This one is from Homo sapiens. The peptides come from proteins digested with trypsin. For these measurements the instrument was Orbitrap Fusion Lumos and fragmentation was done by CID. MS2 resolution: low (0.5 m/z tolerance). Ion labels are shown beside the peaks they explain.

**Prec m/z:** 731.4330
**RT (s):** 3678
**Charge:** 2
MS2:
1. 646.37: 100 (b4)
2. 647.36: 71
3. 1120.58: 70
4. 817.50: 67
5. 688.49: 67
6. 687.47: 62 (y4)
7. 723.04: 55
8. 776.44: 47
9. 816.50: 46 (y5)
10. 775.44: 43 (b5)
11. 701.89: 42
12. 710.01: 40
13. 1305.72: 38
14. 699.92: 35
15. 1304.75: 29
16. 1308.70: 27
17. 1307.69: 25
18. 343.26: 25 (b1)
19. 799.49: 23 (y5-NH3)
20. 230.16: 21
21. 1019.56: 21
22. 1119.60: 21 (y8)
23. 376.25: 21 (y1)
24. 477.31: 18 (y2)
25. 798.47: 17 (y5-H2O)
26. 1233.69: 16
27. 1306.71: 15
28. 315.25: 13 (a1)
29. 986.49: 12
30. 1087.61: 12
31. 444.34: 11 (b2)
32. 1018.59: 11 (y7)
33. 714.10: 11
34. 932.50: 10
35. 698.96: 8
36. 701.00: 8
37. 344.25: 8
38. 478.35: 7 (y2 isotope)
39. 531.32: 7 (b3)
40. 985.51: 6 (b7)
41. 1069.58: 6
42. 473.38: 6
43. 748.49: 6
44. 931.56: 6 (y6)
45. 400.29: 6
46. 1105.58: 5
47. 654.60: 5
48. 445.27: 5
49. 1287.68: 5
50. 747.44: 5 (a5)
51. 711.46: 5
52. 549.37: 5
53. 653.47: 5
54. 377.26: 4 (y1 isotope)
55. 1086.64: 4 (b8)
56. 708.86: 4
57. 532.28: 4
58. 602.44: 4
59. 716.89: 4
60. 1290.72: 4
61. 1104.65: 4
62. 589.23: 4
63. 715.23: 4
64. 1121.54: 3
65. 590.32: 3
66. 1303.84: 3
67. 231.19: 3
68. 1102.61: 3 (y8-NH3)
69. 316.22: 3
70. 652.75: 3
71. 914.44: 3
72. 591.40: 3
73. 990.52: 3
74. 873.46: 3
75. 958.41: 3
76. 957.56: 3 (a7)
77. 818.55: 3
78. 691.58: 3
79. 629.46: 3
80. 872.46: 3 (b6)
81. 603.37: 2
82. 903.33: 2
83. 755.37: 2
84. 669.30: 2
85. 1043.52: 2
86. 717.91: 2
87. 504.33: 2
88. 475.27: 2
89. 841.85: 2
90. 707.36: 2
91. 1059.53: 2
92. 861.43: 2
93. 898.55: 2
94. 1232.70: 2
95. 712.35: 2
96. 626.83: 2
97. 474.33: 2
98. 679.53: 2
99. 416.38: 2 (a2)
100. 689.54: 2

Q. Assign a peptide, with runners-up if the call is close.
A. [TMT6plex]-ITSDEPLTK[TMT6plex]
Chance of being right: 99%
Alternatives: none found

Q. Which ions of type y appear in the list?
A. y1, y2, y4, y5, y6, y7 and y8.

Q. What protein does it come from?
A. Ataxin-10 (ATXN10, Q9UBB4), residues 254 to 262.

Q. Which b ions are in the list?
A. b1, b2, b3, b4, b5, b6, b7 and b8.